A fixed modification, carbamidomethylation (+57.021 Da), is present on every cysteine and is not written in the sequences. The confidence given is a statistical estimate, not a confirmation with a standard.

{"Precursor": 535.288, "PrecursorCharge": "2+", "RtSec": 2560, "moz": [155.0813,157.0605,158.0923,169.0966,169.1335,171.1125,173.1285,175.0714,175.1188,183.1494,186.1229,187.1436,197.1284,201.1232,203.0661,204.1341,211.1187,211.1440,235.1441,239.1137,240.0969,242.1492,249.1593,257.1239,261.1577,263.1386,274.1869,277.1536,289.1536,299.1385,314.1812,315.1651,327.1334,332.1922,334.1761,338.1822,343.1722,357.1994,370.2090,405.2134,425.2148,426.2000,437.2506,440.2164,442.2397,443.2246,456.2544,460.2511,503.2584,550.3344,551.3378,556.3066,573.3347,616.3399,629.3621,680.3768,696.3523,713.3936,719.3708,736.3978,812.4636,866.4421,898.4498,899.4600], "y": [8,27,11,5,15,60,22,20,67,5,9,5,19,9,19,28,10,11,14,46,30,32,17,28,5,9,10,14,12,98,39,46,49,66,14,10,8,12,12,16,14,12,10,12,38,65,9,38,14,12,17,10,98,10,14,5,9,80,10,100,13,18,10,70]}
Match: AVYYLQQGK [99%]
Modified residues: none | Calculated monoisotopic mass: 1068.5604 Da | Intensity explained: 47%
Ion assignments: 171.1125 -> b2+ | 186.1229 -> y2-H2O+ | 204.1341 -> y2+ | 314.1812 -> y3-H2O+ | 315.1651 -> y3-NH3+ | 332.1922 -> y3+ | 334.1761 -> b3+ | 370.2090 -> LQQ internal | 405.2134 -> YLQ internal | 426.2000 -> VYY internal | 440.2164 -> YYL internal | 442.2397 -> y4-H2O+ | 443.2246 -> y4-NH3+ | 460.2511 -> y4+ | 556.3066 -> y5-NH3+ | 573.3347 -> y5+ | 719.3708 -> y6-NH3+ | 736.3978 -> y6+ | 866.4421 -> b7+ | 899.4600 -> y7+

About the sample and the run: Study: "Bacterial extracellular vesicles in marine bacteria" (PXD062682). The sample: organism: marine metagenome; setting: surface seawater, about 6 m depth, South Pacific Ocean. Proteins were subjected to digestion with trypsin. Fragmentation by HCD; spectra measured on Q Exactive HF.